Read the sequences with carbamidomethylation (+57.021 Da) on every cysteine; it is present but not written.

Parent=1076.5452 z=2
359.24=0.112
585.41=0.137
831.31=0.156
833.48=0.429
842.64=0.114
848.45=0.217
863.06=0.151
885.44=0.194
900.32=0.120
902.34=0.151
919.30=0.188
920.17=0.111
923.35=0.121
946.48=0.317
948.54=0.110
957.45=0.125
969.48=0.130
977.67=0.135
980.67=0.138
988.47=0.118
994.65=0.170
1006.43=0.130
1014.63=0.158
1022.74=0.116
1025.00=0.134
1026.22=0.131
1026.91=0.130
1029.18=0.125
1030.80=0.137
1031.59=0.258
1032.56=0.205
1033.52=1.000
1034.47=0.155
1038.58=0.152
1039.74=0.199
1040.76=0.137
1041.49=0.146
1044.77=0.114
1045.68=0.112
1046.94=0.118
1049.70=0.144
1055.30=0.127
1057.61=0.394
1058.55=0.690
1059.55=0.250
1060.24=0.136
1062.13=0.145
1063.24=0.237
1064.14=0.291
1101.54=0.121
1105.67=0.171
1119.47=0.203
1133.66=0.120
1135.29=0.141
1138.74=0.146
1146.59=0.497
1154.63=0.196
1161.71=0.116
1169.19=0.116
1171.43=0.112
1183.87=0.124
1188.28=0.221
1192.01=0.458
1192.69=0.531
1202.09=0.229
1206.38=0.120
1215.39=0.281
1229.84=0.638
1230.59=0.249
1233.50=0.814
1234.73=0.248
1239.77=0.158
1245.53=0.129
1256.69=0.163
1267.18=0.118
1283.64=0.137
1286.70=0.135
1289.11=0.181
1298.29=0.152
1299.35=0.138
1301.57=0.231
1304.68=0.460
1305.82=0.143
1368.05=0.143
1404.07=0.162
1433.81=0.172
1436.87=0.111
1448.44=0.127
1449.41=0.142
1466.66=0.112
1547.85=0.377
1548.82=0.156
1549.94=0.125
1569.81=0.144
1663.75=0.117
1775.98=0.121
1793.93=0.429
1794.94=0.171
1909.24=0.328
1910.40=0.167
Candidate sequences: {"DFNDINEASLSLFTLLDPK": "very high"}
Elemental formula: C97H150N22O33
Calculated mass: 2151.0736 Da
Precursor error: +1.1 ppm
Explained intensity: 37%
Backbone bonds with an ion: 12 of 18
Neutral mass: 2151.076 Da
Residues the ladder does not order: D1-N3, D4-I5, D17-K19
Labelled peaks: 359.24 -> y3 | 585.41 -> y5 | 831.31 -> b7-NH3 | 833.48 -> y7 | 848.45 -> b7 | 902.34 -> b8-NH3 | 919.30 -> b8 | 920.17 -> b8 13C | 946.48 -> y8 | 988.47 -> b9-H2O | 1006.43 -> b9 | 1033.52 -> y9 | 1034.47 -> y9 13C | 1101.54 -> b10-H2O | 1119.47 -> b10 | 1146.59 -> y10 | 1206.38 -> b11 | 1233.50 -> y11 | 1286.70 -> y12-H2O | 1301.57 -> b12-H2O | 1304.68 -> y12 | 1305.82 -> y12 13C | 1433.81 -> y13 | 1466.66 -> b13 | 1547.85 -> y14 | 1548.82 -> y14 13C | 1663.75 -> b15-NH3 | 1775.98 -> y16 | 1793.93 -> b16 | 1794.94 -> b16 13C

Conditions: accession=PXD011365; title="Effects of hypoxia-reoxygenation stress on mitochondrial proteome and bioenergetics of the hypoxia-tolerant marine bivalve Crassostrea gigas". The biological source of the sample is Magallana gigas. Sample conditions: material: gill mitochondria; extract: phosphoprotein-enriched mitochondrial proteins. Proteolytic enzyme: trypsin. Fragment masses are of low resolution, good to about 0.5 m/z.